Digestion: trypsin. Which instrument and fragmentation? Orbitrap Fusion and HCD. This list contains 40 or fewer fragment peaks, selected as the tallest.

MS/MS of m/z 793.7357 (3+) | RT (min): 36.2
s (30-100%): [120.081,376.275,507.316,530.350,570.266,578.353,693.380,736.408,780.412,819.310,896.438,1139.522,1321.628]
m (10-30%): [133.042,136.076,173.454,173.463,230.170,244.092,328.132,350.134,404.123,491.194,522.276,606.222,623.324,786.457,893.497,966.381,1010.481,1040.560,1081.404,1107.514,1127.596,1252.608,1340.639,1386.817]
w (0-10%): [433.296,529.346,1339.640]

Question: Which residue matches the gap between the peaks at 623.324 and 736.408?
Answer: gap=113.084; residue=leucine or isoleucine (L/I); residue mass=113.084

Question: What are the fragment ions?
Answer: 120.08 -> imm. F; 133.04 -> imm. C(cam); 136.08 -> imm. Y; 230.17 -> tag ion; 244.09 -> internal NE; 376.28 -> y1; 404.12 -> internal C[+57.0215]NE; 507.32 -> y2; 522.28 -> b2; 578.35 -> y3; 623.32 -> b3; 693.38 -> y4; 736.41 -> b4; 780.41 -> y5; 893.50 -> y6; 896.44 -> b5; 1010.48 -> b6; 1040.56 -> y7; 1127.60 -> y8; 1139.52 -> b7; 1252.61 -> b8; 1321.63 -> b9-H2O; 1339.64 -> b9; 1340.64 -> b9 isotope

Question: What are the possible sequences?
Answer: {"[+229.1629]-YETLC[+57.0215]NELSFLSDAMK[+229.1629]": "confident"}

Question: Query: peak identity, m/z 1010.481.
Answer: The signal at m/z 1010.481 corresponds to b6, namely the first 6 residues (YETLCN), charge 1+.

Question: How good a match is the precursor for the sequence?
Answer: Expected m/z 793.7374; deviation -2.1 ppm.

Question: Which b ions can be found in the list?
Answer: b2, b3, b4, b5, b6, b7, b8 and b9.